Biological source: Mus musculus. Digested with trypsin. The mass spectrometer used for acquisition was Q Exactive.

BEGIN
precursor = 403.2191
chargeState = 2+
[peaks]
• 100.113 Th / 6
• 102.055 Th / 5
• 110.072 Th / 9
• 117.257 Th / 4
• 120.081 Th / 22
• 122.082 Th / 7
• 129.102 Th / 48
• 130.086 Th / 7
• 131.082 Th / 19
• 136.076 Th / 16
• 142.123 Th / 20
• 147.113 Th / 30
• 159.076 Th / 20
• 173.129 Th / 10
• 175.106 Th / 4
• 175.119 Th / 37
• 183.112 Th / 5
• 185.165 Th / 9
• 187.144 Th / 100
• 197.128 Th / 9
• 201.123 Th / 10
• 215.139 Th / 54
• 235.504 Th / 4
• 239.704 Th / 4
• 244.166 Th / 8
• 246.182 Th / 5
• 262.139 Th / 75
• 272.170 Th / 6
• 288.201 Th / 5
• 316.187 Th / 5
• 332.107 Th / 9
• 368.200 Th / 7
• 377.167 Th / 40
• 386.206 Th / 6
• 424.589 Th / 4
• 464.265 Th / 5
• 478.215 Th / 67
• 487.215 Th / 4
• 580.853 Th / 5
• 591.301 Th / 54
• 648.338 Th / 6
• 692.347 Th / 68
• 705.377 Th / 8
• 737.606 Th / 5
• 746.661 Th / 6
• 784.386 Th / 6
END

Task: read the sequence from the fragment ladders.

The precursor at m/z 403.2191, charge 2+, has a neutral mass of 804.424 Da.

y series from the C-terminal end, starting value H2O + H+ (19.018):
y1 147.113: +128.095 = K
y2 262.139: +115.026 = D
y3 377.167: +115.028 = maybe D
y4 478.215: +101.048 = T
y5 591.301: +113.086 = L/I
y6 692.347: +101.046 = T
Remaining mass between the last y ion and MH+: 113.08 = L/I

The steps fix LTLT[115.028]DK, where a mass stands for residues that they leave open. Any L could be I.

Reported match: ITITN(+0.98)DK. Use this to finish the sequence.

N(+0.98) weighs 115.027, for the gap of 115.028.
The peptide's calculated mass is 804.423 Da.

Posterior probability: 99%
Peak assignments:
mz,ion
147.113,y(1)
262.139,y(2)
377.167,y(3)
478.215,y(4)
591.301,y(5)
692.347,y(6)
215.139,b(2)
129.102,y(1)-H2O
130.086,y(1)-NH3
197.128,b(2)-H2O
187.144,a(2)
316.187,internal-TIT
332.107,internal-TN(+0.98)D